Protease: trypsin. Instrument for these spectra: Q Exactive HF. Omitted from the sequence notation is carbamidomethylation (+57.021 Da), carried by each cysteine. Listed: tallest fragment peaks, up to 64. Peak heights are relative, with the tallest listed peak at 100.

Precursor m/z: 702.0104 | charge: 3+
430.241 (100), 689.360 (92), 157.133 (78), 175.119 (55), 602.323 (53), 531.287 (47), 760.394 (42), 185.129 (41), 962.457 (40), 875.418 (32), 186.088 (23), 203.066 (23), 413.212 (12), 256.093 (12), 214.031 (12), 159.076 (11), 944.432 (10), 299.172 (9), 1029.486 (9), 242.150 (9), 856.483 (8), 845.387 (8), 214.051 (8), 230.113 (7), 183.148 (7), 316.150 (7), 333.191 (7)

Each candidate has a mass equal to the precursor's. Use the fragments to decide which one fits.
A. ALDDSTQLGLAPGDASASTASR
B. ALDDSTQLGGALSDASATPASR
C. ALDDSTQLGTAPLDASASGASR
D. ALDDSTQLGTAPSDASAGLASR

Pick B, ALDDSTQLGGALSDASATPASR. Counting the matched b and y ions gives 3 for A, 11 for B, 3 for C and 3 for D.

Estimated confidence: secure, 99%
Peaks accounted for:
ion	m/z
a2	157.133
internal AS	159.076
y1	175.119
b2	185.129
internal GGA	186.088
internal DS	203.066
internal TQ	230.113
internal QL	242.150
internal QLG	299.172
internal LSD	316.150
y3	333.191
y4-NH3	413.212
y4	430.241
y5	531.287
y6	602.323
y7	689.360
y8	760.394
y9	875.418
y10-H2O	944.432
y10	962.457
b11	1029.486